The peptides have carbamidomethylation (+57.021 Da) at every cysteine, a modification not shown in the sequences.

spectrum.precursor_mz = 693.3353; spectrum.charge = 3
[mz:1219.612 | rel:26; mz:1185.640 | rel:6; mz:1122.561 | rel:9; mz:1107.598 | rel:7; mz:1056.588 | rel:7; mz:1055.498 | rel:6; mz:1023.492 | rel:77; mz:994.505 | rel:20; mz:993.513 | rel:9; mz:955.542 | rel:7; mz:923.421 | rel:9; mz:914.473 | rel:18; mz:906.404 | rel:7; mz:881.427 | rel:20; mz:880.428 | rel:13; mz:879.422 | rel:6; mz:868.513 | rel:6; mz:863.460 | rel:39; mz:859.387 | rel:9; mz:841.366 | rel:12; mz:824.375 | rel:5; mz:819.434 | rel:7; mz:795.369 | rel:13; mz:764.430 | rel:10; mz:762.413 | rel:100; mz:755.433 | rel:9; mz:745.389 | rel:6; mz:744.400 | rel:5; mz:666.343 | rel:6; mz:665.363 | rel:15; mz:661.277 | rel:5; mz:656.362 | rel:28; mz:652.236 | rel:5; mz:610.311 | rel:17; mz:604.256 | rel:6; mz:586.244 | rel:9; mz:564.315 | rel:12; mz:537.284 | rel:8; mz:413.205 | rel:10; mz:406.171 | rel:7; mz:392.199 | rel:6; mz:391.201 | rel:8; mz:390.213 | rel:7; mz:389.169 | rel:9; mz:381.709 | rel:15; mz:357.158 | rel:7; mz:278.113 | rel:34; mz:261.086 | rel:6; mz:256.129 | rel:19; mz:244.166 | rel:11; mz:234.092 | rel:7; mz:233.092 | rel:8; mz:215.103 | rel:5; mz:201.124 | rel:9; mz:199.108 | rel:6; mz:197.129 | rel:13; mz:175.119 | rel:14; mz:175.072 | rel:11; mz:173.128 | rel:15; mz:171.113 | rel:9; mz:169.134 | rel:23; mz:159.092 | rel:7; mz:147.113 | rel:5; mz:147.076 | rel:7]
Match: SSVDSQGPTPVCTPTFLER
P(correct): 99%
Modifications: only the fixed ones
Molecular formula: C88H140N24O32S
Precursor mass error: +2.6 ppm
Share of listed intensity explained: 57%
Bonds covered: 12 of 18
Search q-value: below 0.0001
Source protein: MKI67 FHA domain-interacting nucleolar phosphoprotein (Nifk, Q91VE6)
Protein positions: 249-267
Protein's organism: Mus musculus
Precursor neutral mass: 2076.984 Da
Annotated peaks: y6 (762.413); y8 (1023.492); y7 (863.460); y10 (1219.612); PV-CO internal (169.134); b3-H2O (256.129); y10++ (610.311); y5 (665.363); y6++ (381.709); y1 (175.119); PV internal (197.129); b9-H2O (841.366); y4 (564.315); b2 (175.072); y9 (1122.561); b6-H2O (586.244); PT-CO internal (171.113); b9 (859.387); b4 (389.169); a2 (147.076); PVC internal (357.158); PT internal (199.108); b11 (1055.498); y6-NH3 (745.389); b6 (604.256); b7 (661.277); VD internal (215.103); y6-H2O (744.400)

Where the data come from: The sample was prepared from Mus musculus. Sample conditions: strain: 4T1; tumor type: breast cancer; extract: membrane-enriched fraction. Digestion: trypsin. The measurements used Q Exactive as the mass spectrometer and HCD for fragmentation.